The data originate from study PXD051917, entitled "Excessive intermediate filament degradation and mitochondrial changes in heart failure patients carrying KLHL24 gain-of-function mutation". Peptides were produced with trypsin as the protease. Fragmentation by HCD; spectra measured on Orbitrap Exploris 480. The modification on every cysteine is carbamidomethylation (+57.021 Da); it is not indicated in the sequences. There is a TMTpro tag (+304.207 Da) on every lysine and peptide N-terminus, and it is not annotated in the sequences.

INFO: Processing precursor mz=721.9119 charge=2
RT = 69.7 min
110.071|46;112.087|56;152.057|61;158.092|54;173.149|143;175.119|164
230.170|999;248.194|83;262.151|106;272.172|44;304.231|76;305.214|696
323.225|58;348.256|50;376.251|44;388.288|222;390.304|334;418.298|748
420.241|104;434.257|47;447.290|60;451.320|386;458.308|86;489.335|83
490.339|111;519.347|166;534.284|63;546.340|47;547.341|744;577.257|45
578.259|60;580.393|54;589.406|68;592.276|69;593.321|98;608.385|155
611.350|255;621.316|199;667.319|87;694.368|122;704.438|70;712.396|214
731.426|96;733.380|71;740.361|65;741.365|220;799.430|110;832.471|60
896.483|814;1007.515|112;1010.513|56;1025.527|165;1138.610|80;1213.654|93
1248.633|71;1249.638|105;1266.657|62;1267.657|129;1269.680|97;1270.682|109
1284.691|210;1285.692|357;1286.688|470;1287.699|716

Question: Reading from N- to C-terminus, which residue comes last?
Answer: Lysine [K].

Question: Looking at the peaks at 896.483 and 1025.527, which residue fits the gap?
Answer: With a residue mass of 129.043, glutamate (E) matches the gap of 129.044.

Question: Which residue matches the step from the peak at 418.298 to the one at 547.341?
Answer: The two peaks differ by 129.043; this matches glutamate (E), residue mass 129.043.

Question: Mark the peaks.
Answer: 896.483 is y5; 418.298 is b1; 547.341 is b2; 305.214 is intact tag; 451.320 is y1; 390.304 is a1; 611.350 is y2; 712.396 is y3; 519.347 is a2; 1025.527 is y6; 1007.515 is y6-H2O; 799.430 is y4; 731.426 is b4; 832.471 is b5

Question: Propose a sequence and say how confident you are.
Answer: LEPSTCK (very high)

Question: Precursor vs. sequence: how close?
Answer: m/z (calc) = 721.9121; error = -0.2 ppm.